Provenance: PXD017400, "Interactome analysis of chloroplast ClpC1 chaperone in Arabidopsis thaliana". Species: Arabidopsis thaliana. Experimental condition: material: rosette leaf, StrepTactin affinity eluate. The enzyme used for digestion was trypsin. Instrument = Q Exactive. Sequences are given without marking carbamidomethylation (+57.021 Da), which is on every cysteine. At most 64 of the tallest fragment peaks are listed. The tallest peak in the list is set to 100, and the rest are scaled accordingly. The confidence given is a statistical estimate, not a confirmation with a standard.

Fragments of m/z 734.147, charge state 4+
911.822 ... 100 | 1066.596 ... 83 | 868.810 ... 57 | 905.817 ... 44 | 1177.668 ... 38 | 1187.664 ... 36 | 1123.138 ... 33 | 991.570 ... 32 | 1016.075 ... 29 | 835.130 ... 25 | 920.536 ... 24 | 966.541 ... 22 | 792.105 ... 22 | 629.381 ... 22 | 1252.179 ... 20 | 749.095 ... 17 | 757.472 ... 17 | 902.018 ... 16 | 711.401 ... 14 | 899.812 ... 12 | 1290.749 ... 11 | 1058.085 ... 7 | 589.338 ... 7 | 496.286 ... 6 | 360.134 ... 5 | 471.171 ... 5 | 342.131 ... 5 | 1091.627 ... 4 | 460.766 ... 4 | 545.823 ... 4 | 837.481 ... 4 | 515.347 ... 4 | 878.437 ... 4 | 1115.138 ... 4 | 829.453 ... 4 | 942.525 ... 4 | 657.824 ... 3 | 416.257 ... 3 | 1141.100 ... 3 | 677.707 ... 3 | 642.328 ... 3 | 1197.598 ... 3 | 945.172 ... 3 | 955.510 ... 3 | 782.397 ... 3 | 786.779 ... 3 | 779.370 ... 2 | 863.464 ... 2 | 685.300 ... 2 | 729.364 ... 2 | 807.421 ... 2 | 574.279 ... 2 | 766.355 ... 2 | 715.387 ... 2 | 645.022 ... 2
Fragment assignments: 416.257 (y(4)); 629.381 (y(6) +NV); 757.472 (y(7) +K); 920.536 (y(8) +Y); 460.766 (y(8)++); 991.570 (y(9) +A); 496.286 (y(9)++); 545.823 (y(10)++ +V); 1177.668 (y(11) +S); 589.338 (y(11)++); 1290.749 (y(12) +L); 837.481 (y(15)++ +RNL); 902.018 (y(16)++ +E); 966.541 (y(17)++ +E); 1016.075 (y(18)++ +V); 677.707 (y(18)+++); 1066.596 (y(19)++ +T); 711.401 (y(19)+++); 1123.138 (y(20)++ +L); 749.095 (y(20)+++); 1187.664 (y(21)++ +E); 792.105 (y(21)+++); 1252.179 (y(22)++ +E); 835.130 (y(22)+++); 868.810 (y(23)+++ +T); 911.822 (y(24)+++ +E); 1058.085 (y(19)-NH3++)
Interpretation: TVETEELTVEERNLLSVAYKNVIGAR
Reliability: confident
Mods: none
Chemical formula: C127H213N35O44
Theoretical neutral mass: 2932.5506 Da
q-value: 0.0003
Residues whose order the peaks leave open: T1-V2, R12-L14, N21-V22, I23-R26